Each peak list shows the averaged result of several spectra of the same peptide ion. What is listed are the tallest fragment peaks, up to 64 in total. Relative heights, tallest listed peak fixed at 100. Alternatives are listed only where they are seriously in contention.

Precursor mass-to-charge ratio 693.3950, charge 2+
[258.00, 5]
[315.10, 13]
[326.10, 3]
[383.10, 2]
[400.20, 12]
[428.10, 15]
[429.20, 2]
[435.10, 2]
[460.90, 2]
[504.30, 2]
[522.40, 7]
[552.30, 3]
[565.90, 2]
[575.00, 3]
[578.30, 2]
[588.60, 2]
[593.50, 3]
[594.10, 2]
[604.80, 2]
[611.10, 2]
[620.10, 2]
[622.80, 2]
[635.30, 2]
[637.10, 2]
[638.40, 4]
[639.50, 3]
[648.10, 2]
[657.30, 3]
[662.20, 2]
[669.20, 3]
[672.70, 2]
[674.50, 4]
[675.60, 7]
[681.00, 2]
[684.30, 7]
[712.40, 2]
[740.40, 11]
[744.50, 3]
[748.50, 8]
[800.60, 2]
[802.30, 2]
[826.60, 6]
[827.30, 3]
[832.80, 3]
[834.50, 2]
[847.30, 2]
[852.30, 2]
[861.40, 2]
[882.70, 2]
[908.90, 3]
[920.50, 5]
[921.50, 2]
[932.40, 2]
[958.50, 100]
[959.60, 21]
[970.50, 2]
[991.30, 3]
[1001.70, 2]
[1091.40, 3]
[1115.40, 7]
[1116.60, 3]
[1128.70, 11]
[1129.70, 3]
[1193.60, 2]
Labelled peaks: y4 = 552.30, y6 = 748.50, y7 = 861.40, y8 = 958.50, y10 = 1128.70, b3 = 315.10, b4 = 428.10, b6 = 638.40, a4 = 400.20, b4 isotope = 429.20, y8 isotope = 959.60, y10 isotope = 1129.70
Best match: AWGLPIPVLYEK 0.99
Formula: C69H104N14O16; Monoisotopic mass: 1384.7755 Da

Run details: The sample analysed here came from Schizosaccharomyces pombe. How were the ions fragmented? By CID. Expect fragment mass errors of up to 0.5 m/z.